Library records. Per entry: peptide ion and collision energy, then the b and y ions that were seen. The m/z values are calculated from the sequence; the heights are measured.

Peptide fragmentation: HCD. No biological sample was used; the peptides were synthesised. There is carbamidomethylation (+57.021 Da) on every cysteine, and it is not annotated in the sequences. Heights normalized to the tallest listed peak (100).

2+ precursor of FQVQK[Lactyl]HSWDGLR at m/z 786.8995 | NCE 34
276.134 100 "b2"
345.224 92 "y3"
870.422 73 "y7"
288.203 65 "y2"
733.363 58 "y6"
175.119 53 "y1"
1070.538 47 "y8"
1198.596 45 "y9"
1297.665 39 "y10"
375.203 19 "b3"
646.331 18 "y5"
649.336 15 "y10 2+"
1228.575 7 "b9"
703.377 7 "b5"
503.261 6 "b4"
460.251 5 "y4"
840.436 5 "b6"
535.773 4 "y8 2+"
435.714 4 "y7 2+"

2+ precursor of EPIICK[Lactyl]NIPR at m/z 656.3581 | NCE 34
272.172 100 "y2"
699.415 61 "y5"
175.119 44 "y1"
499.299 32 "y4"
385.256 16 "y3"
227.103 8 "b2"
340.187 4 "b3"
486.768 2 "y7 2+"

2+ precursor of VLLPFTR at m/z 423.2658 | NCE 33
520.288 100 "y4"
213.160 53 "b2"
423.235 45 "y3"
633.372 44 "y5"
175.119 26 "y1"
260.648 21 "y4 2+"
746.456 11 "y6"
276.167 7 "y2"
317.190 2 "y5 2+"

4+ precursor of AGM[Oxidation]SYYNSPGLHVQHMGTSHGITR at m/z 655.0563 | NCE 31
864.442 100 "y16 2+"
698.010 50 "y19 3+"
576.630 39 "y16 3+"
828.432 37 "y8"
276.101 36 "b3"
907.958 33 "y17 2+"
643.655 30 "y18 3+"
752.364 30 "y20 3+"
583.331 28 "y5"
964.979 27 "y18 2+"
781.375 26 "y21 3+"
1096.532 25 "y10"
605.641 25 "y17 3+"
548.769 24 "y10 2+"
129.066 22 "b2"
1224.590 22 "y11"
175.119 20 "y1"
959.473 20 "y9"
446.272 20 "y4"
612.799 19 "y11 2+"
363.133 19 "b4"
670.363 15 "y6"
386.209 14 "y7 2+"
487.577 12 "y13 3+"
815.915 10 "y15 2+"
414.720 10 "y8 2+"
480.240 9 "y9 2+"
662.333 6 "y12 2+"
689.260 6 "b6"
276.167 6 "y2"
787.404 6 "y14 2+"
1046.511 5 "y19 2+"
526.197 3 "b5"
771.411 2 "y7"
1044.409 2 "b10"
1157.493 1 "b11"

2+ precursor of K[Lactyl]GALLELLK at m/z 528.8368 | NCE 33
856.550 100 "y8"
329.182 71 "b3"
147.113 45 "y1"
799.529 41 "y7"
260.197 35 "y2"
258.145 34 "b2"
728.492 32 "y6"
615.408 30 "y5"
373.281 21 "y3"
502.324 21 "y4"
684.393 18 "b6"
442.266 12 "b4"
797.477 10 "b7"
555.350 5 "b5"

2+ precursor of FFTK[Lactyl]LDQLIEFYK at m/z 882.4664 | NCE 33
1055.541 100 "y8"
1168.625 92 "y9"
586.287 83 "y4"
295.144 79 "b2"
310.176 68 "y2"
457.245 65 "y3"
699.371 51 "y5"
147.113 48 "y1"
1469.789 32 "y11"
1368.741 31 "y10"
812.455 28 "y6"
940.514 25 "y7"
396.192 17 "b3"
596.308 9 "b4"
1065.562 7 "b8"
709.392 5 "b5"
952.477 5 "b7"
735.398 5 "y11 2+"
824.419 4 "b6"

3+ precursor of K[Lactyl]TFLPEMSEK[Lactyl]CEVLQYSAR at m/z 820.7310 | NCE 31
175.119 100 "y1"
624.310 91 "y5"
737.394 90 "y6"
496.251 90 "y4"
333.188 88 "y3"
449.239 54 "b3"
562.324 49 "b4"
965.505 46 "y8"
836.462 41 "y7"
302.171 36 "b2"
919.459 22 "b7"
246.156 20 "y2"
812.865 14 "b12 2+"
483.256 10 "y8 2+"
836.887 10 "y13 2+"
862.400 7 "b13 2+"
1135.534 7 "b9"
788.419 6 "b6"
1006.491 4 "b8"
663.330 3 "y10 2+"
659.376 3 "b5"
1325.652 2 "y10"

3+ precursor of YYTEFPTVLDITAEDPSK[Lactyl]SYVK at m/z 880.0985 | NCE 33
1124.547 100 "y9"
147.113 32 "y1"
995.504 20 "y8"
1195.584 18 "y10"
1296.632 17 "y11"
327.134 14 "b2"
496.277 12 "y4"
440.742 11 "y7 2+"
1229.573 10 "b10"
704.293 8 "b5"
562.777 8 "y9 2+"
246.181 8 "y2"
1001.461 7 "b8"
919.475 5 "y16 2+"
1524.743 5 "y13"
409.245 5 "y3"
902.393 4 "b7"
1409.716 4 "y12"
783.425 4 "y6"
1114.546 4 "b9"
1342.656 4 "b11"

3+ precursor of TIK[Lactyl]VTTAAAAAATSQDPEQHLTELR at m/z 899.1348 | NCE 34
1122.590 100 "y9"
415.255 46 "b3"
175.119 39 "y1"
288.203 38 "y2"
1624.792 23 "y14"
518.293 21 "y4"
1091.540 20 "y21 2+"
1553.755 20 "y13"
1237.617 19 "y10"
768.436 17 "y6"
1452.708 15 "y12"
1695.830 14 "y15"
1365.676 14 "y11"
215.139 13 "b2"
561.799 13 "y9 2+"
631.377 12 "y5"
896.495 9 "y7"
1766.867 7 "y16"
883.937 7 "y16 2+"
619.312 7 "y10 2+"
858.493 7 "b8"
417.246 6 "y3"

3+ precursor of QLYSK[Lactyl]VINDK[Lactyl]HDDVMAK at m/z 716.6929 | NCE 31
218.150 100 "y2"
679.324 98 "y11 2+"
728.859 89 "y12 2+"
147.113 86 "y1"
242.150 75 "b2"
622.782 73 "y10 2+"
1244.558 59 "y10"
872.433 58 "y14 2+"
828.917 47 "y13 2+"
508.247 41 "y8 2+"
349.190 40 "y3"
815.372 37 "y7"
1357.642 35 "y11"
678.313 30 "y6"
448.259 30 "y4"
953.964 29 "y15 2+"
405.213 29 "b3"
1015.488 24 "y8"
1130.515 22 "y9"
408.189 20 "y7 2+"
1456.710 16 "y12"
563.286 15 "y5"
565.761 14 "y9 2+"
492.245 14 "b4"
1133.584 8 "b9"
1001.483 8 "b16 2+"
850.910 3 "b13 2+"
904.514 2 "b7"
735.883 2 "b11 2+"
1743.858 1 "y14"

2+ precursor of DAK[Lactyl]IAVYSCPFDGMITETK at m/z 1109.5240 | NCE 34
387.187 100 "b3"
571.309 16 "b5"
500.271 15 "b4"
779.397 13 "y7"
248.160 11 "y2"
478.251 10 "y4"
1138.545 10 "y10"
591.335 9 "y5"
147.113 6 "y1"
670.377 5 "b6"
187.071 5 "b2"
377.203 3 "y3"
1177.556 3 "b10"
662.816 3 "b11 2+"

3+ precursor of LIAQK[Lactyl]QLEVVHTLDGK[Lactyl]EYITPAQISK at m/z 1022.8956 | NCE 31
643.377 100 "y6"
227.175 98 "b2"
744.425 85 "y7"
1020.572 47 "y9"
1420.756 42 "y24 2+"
1385.237 38 "y23 2+"
1149.615 33 "y10"
857.509 32 "y8"
234.145 32 "y2"
626.387 30 "b5"
1221.150 28 "y21 2+"
347.229 28 "y3"
1212.655 23 "b20 2+"
1100.578 23 "y19 2+"
1157.120 22 "y20 2+"
1406.753 19 "y12"
147.113 18 "y1"
754.446 18 "b6"
1349.731 17 "y11"
298.213 17 "b3"
475.287 15 "y4"
426.271 14 "b4"
1331.768 13 "b11"
1321.208 11 "y22 2+"
322.192 6 "y6 2+"
1036.057 6 "y18 2+"
936.989 5 "y16 2+"
1634.864 4 "y14"
867.530 4 "b7"
1872.970 4 "y16"
1095.641 4 "b9"
1521.780 4 "y13"
1194.709 3 "b10"
986.523 3 "y17 2+"
1735.911 3 "y15"
996.572 2 "b8"
830.967 2 "b14 2+"
1972.039 2 "y17"
1360.729 2 "b23 2+"

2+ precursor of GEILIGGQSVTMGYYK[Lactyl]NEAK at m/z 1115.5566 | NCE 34
300.155 100 "b3"
1044.500 38 "y8"
1276.588 34 "y10"
413.239 27 "b4"
661.352 22 "y5"
187.071 22 "b2"
824.415 20 "y6"
147.113 20 "y1"
1704.790 17 "y15"
1375.656 17 "y11"
461.235 17 "y4"
1462.688 16 "y12"
1175.540 12 "y9"
987.478 11 "y7"
218.150 10 "y2"
1647.768 10 "y14"